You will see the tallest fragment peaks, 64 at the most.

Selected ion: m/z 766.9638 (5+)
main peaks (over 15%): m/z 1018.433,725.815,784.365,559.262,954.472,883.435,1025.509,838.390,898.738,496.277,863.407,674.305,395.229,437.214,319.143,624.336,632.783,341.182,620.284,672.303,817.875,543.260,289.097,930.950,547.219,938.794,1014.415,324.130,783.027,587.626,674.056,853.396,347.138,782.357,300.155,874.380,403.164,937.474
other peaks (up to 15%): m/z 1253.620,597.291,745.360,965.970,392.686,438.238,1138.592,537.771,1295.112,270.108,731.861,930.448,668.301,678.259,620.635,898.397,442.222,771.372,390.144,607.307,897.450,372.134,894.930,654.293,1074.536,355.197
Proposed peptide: SC(cam)VEAMKPDPKPDGLSEHYDIHADIAAVC(cam)QTFTK
Estimated confidence: probable
Other possibilities: none
Modified residues: carbamidomethylation on C2 and carbamidomethylation on C29; Elemental formula: C165H256N44O55S3; Calculated mass: 3829.7750 Da; Precursor error: +2.0 ppm; Cleavages seen: 14 of 33; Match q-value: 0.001; Neutral mass: 3829.783 Da; Termini: one end was not made by the enzyme
Peak labels:
| m/z | ion |
|---|---|
| 395.229 | y3 |
| 496.277 | y4 |
| 624.336 | y5 |
| 784.365 | y6 |
| 392.686 | y6^2+ |
| 883.435 | y7 |
| 442.222 | y7^2+ |
| 954.472 | y8 |
| 1025.509 | y9 |
| 1138.592 | y10 |
| 1253.620 | y11 |
| 863.407 | y23^3+ |
| 347.138 | b3 |
| 547.219 | b5 |
| 678.259 | b6 |
| 1018.433 | b9 |
| 898.397 | b24^3+ |
| 607.307 | y5-17 |
| 319.143 | a3 |
| 270.108 | internal PDG |
| 300.155 | internal VEA |
| 324.130 | internal HAD |
| 341.182 | internal KPD |
| 372.134 | internal C(cam)QT-18 |
| 390.144 | internal C(cam)QT |
| 437.214 | internal DIHA |
| 438.238 | internal KPDP |

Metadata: Cultures in LB with 2% salt (LBs20) at 25°C harvested at several OD600 values or grown in M9va with salmon serum; pellet and secretome separated, bead homogenization, TCA precipitation, trypsin digestion, nanoLC-MS/MS on Ultimate 3000 with Q Exactive. Recorded for this sample: organism: Vibrio anguillarum. The proteins were cleaved with trypsin. These are HCD spectra acquired on Q Exactive.